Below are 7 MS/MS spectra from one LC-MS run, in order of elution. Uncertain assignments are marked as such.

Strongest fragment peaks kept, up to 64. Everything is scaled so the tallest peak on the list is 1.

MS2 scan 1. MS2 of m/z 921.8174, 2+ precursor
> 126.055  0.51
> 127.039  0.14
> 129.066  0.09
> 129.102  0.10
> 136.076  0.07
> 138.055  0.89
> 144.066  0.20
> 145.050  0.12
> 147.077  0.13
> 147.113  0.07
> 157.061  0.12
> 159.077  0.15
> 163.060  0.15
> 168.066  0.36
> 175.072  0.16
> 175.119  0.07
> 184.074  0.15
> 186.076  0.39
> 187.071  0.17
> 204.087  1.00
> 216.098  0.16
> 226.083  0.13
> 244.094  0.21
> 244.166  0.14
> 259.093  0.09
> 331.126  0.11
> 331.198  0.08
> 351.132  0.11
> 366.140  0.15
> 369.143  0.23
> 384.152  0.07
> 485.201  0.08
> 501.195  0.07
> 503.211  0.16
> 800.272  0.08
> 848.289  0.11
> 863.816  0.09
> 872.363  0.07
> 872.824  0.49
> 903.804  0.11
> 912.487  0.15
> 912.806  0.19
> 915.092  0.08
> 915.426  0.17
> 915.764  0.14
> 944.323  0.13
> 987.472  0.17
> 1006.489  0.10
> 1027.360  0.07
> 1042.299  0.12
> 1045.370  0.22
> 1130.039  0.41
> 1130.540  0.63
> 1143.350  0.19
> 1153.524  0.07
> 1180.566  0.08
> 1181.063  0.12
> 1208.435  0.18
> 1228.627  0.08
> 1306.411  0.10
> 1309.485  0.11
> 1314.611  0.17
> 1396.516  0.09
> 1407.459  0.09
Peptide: SSSSSTYTGSHDDS(+79.97)SEE 45%; SSSSSTYTGSHDDSS(+79.97)EE 40%; SSSSSTYTGS(+79.97)HDDSSEE 5%
Localization is not certain.
Protein: Sericin 2 (Ser2, D2WL76); Taxon: Bombyx mori
Fragment ions under the best match: precursor-H3PO4²⁺ at 872.824, y_10-H3PO4 at 1045.370, b_3-H2O at 244.094, precursor-H2O²⁺ at 912.806, y_10 at 1143.350, y_11-H3PO4 at 1208.435, b_2 at 175.072, a_2 at 147.077, y_9-H3PO4 at 944.323, b_2-H2O at 157.061, y_9 at 1042.299, b_4-H2O at 331.126, y_12-H3PO4 at 1309.485, b_16²⁺ at 848.289, y_11 at 1306.411, y_13-H3PO4 at 1396.516, y_2-H2O at 259.093, y_12 at 1407.459, y_7-H3PO4 at 800.272, imm Y at 136.076

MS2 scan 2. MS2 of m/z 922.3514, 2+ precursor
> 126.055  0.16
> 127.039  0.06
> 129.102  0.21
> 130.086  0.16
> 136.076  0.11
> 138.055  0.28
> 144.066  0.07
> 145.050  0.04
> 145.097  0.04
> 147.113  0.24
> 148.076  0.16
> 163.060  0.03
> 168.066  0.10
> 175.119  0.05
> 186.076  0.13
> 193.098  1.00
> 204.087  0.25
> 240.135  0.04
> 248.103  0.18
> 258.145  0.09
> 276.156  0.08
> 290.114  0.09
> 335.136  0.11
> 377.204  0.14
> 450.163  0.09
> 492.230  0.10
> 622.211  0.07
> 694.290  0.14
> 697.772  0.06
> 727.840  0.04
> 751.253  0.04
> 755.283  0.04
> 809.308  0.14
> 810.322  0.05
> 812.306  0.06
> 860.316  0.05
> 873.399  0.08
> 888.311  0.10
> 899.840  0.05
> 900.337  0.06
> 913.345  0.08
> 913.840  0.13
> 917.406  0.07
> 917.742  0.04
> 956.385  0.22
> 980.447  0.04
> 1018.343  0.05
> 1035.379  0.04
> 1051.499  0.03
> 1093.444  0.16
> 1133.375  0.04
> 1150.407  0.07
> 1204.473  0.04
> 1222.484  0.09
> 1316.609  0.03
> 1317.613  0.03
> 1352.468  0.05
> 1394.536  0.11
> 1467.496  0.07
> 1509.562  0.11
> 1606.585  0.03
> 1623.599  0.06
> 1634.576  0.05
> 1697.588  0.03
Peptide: (+57.02)-YNDGDEHFDSDDTEK 80%
Fragment ions: a_1 at 193.098, y_1 at 147.113, y_8 at 956.385, y_1-H2O at 129.102, y_1-NH3 at 130.086, y_9 at 1093.444, y_3 at 377.204, y_6 at 694.290, precursor-NH3²⁺ at 913.840, y_13 at 1509.562, y_12 at 1394.536, b_2 at 335.136, imm Y at 136.076, b_7 at 888.311, y_4 at 492.230, y_2-H2O at 258.145, y_10 at 1222.484, b_3 at 450.163, y_2 at 276.156, precursor-H2O²⁺ at 913.345, b_12 at 1467.496, b_5 at 622.211, b_9 at 1150.407, y_12²⁺ at 697.772, y_14²⁺ at 812.306, y_14 at 1623.599, b_11 at 1352.468, a_7 at 860.316, b_6 at 751.253, b_9-NH3 at 1133.375, b_8 at 1035.379, y_10-H2O at 1204.473, y_13²⁺ at 755.283, b_14 at 1697.588, y_14-NH3 at 1606.585

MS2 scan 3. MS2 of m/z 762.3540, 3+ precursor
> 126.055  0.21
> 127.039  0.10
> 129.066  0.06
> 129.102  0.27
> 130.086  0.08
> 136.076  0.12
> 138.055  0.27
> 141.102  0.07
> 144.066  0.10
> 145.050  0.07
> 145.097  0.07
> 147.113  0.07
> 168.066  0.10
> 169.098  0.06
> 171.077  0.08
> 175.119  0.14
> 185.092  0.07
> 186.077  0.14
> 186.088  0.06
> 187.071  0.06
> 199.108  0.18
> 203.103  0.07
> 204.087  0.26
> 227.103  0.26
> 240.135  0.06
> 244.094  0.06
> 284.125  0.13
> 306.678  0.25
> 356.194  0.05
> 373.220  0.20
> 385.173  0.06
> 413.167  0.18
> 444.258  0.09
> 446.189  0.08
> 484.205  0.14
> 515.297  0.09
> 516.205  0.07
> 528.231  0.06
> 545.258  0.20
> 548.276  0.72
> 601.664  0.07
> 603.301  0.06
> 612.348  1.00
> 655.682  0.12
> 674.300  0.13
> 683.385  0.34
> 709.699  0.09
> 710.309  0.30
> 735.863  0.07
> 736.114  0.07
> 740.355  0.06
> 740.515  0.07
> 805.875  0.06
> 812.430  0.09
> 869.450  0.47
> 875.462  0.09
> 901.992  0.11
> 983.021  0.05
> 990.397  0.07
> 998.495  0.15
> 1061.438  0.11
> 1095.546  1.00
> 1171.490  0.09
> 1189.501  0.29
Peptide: TTENVESGN(+0.98)GAQPEGEAPAAPTR as its M+1 isotope 90%
PTMs: deamidation on N9; Protein: Aquaporin AQPAe.a (692464, A0A8R2G926); Taxon: Bombyx mori
Fragment ions: y_6 at 612.348, y_11 at 1095.546, y_11²⁺ at 548.276, y_9 at 869.450, y_7 at 683.385, b_12 at 1189.501, internal PE at 227.103, y_6²⁺ at 306.678, b_5 at 545.258, y_3 at 373.220, internal PEGE at 413.167, internal PT at 199.108, y_10 at 998.495, internal PEGEA at 484.205, y_1 at 175.119, b_6 at 674.300, internal PEG at 284.125, b_11 at 1061.438, y_8 at 812.430, y_5 at 515.297, y_4 at 444.258, b_12-H2O at 1171.490, b_4 at 446.189, internal AP-CO at 141.102, b_2-H2O at 185.092, b_2 at 203.103, b_10 at 990.397, internal GA at 129.066, b_5-NH3 at 528.231, internal EN at 244.094, internal AP at 169.098, y_12-H2O²⁺ at 603.301, internal EG at 187.071, internal APA at 240.135, y_17²⁺ at 805.875, y_3-NH3 at 356.194

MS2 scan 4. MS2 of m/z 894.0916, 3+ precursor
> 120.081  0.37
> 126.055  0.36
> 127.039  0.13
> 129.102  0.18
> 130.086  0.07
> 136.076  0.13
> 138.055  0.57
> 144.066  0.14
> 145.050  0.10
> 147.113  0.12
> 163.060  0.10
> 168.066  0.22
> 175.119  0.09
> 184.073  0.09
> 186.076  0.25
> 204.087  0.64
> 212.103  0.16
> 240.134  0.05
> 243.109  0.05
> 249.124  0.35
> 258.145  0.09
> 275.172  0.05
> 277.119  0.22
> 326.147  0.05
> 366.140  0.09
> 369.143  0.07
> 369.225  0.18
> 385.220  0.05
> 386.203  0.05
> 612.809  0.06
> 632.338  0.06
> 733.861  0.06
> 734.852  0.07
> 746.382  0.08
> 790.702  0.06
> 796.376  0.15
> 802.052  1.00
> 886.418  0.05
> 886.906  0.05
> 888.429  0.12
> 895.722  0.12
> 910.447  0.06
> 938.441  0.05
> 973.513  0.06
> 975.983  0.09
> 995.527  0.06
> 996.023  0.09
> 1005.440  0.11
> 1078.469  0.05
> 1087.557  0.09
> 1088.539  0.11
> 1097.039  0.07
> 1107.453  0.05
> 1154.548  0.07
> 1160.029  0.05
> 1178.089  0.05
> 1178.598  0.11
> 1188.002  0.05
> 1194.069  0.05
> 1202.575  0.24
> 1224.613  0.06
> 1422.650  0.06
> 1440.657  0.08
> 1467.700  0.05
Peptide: FEPNNQNQQIN(+0.98)QHNNLNTQQQK 35%; FEPNNQN(+0.98)QQINQHNNLNTQQQK 25%; FEPNNQNQQINQ(+0.98)HNNLNTQQQK 10%; FEPNNQNQQ(+0.98)INQHNNLNTQQQK 10%
Localization is not certain.
Fragment ions under the best match: y_20³⁺ at 802.052, imm F at 120.081, a_2 at 249.124, y_20²⁺ at 1202.575, b_2 at 277.119, y_1-H2O at 129.102, y_1 at 147.113, y_2-NH3 at 258.145, y_16²⁺ at 975.983, y_9 at 1087.557, y_6 at 746.382, y_1-NH3 at 130.086, y_10 at 1224.613, y_5 at 632.338, y_10²⁺ at 612.809, y_15-NH3²⁺ at 910.447, y_8 at 973.513, y_3-NH3 at 386.203, y_20-NH3²⁺ at 1194.069, y_2 at 275.172, y_12 at 1467.700, y_3-H2O at 385.220, internal PNN at 326.147

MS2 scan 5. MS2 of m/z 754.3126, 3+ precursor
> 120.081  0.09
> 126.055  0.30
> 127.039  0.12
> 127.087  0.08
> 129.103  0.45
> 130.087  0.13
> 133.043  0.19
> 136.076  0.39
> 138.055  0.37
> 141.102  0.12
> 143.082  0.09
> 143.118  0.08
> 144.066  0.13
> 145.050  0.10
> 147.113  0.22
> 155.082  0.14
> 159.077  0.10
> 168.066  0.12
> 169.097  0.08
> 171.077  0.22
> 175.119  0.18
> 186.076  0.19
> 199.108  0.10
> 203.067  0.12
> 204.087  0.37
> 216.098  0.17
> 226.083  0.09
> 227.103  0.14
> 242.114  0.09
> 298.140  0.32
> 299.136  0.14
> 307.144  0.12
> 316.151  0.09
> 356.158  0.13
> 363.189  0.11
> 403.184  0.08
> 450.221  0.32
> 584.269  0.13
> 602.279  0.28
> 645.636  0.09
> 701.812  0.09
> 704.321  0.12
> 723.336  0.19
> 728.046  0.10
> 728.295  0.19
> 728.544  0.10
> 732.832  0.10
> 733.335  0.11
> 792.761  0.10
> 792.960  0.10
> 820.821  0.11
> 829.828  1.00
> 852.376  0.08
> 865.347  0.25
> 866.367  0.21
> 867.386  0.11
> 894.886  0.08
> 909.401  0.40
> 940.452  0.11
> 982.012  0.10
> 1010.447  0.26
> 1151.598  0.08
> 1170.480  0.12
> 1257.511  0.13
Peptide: DSISQAPGSC(+57.02)SC(+57.02)TGEC(+57.02)ISTDK as its M+1 isotope 99%
PTMs: carbamidomethylation on C10, carbamidomethylation on C12 and carbamidomethylation on C16; Protein: Alanine--glyoxylate aminotransferase 2, mitochondrial (A0A8R1WNA8); Taxon: Bombyx mori
Fragment ions: y_15²⁺ at 829.828, y_1-H2O at 129.103, y_8 at 909.401, y_4 at 450.221, b_3-H2O at 298.140, b_6 at 602.279, y_9 at 1010.447, y_16²⁺ at 865.347, y_1 at 147.113, y_6 at 723.336, imm C(cam) at 133.043, y_11 at 1257.511, b_6-H2O at 584.269, y_1-NH3 at 130.087, b_2 at 203.067, y_10 at 1170.480, y_3 at 363.189, y_15-H2O²⁺ at 820.821, b_3 at 316.151, internal PGS at 242.114, b_4 at 403.184, y_7 at 852.376

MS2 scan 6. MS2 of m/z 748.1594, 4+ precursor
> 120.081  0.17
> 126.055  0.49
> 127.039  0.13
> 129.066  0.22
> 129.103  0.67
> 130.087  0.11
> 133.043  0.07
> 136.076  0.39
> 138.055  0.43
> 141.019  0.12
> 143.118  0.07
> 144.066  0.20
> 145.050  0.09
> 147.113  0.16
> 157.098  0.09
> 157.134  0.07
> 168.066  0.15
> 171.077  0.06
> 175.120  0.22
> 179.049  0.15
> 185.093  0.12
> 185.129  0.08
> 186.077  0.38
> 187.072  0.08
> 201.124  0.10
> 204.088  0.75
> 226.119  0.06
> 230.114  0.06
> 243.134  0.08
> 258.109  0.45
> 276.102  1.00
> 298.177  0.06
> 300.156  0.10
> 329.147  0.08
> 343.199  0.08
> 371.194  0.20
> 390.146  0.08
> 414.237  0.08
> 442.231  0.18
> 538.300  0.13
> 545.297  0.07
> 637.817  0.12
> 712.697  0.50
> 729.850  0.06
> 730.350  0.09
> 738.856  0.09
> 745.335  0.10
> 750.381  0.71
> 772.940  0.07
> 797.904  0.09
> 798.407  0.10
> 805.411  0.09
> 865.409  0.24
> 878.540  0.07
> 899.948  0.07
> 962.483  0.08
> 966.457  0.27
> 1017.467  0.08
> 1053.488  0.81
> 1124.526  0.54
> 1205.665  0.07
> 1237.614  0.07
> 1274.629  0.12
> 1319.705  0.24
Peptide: SPLKPIEIKPSPAADVAPSQSDSKPETAK as its M+1 isotope 90%
PTMs: none
Fragment ions: y_1-H2O at 129.103, y_1 at 147.113, y_12 at 1274.629, y_12²⁺ at 637.817, b_2 at 185.093, y_1-NH3 at 130.087, y_2-NH3 at 201.124, a_2 at 157.098, y_9 at 962.483, y_5 at 545.297, b_15²⁺ at 772.940, y_18²⁺ at 899.948, b_8 at 878.540, b_3 at 298.177

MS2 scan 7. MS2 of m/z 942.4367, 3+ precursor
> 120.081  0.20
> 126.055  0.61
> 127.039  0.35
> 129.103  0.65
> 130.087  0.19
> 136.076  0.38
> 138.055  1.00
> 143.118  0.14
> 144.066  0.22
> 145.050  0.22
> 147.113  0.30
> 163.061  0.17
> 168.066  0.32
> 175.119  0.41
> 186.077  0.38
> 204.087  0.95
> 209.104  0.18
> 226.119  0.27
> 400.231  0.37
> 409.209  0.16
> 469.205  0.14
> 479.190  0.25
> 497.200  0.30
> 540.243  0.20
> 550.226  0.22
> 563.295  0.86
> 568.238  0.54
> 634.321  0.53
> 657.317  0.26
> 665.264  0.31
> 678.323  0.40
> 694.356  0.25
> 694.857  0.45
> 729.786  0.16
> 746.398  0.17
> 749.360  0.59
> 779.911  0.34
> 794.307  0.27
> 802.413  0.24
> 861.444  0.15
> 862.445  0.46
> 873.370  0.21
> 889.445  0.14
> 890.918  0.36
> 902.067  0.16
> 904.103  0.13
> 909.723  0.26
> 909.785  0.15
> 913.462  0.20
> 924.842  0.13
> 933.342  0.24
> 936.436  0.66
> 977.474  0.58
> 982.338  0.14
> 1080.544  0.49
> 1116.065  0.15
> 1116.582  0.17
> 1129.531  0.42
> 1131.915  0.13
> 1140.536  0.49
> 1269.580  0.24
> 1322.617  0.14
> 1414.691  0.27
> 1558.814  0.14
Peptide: ETEHAPTQRPPS(+79.97)PEEGLSPAPQFDK 75%; ETEHAPT(+79.97)QRPPSPEEGLSPAPQFDK 5%
Localization is not certain.
Fragment ions under the best match: precursor-H2O³⁺ at 936.436, y_1-H2O at 129.103, b_5 at 568.238, y_5 at 634.321, y_20-H3PO4²⁺ at 1080.544, y_20²⁺ at 1129.531, y_1 at 147.113, b_4 at 497.200, y_13 at 1414.691, b_12-H3PO4²⁺ at 657.317, b_4-H2O at 479.190, y_7 at 802.413, b_5-H2O at 550.226, a_5 at 540.243, imm F at 120.081, y_1-NH3 at 130.087, y_3 at 409.209, y_21-H3PO4²⁺ at 1116.065, y_8 at 889.445, a_4 at 469.205

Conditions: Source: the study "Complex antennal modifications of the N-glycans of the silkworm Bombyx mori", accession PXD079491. Species sampled: Bombyx mori. Sample details: extract: HILIC glycopeptide enrichment, trypsin in-solution digest. Protease used: trypsin. The fragmentation method was HCD, and the measurements were made on Q Exactive HF.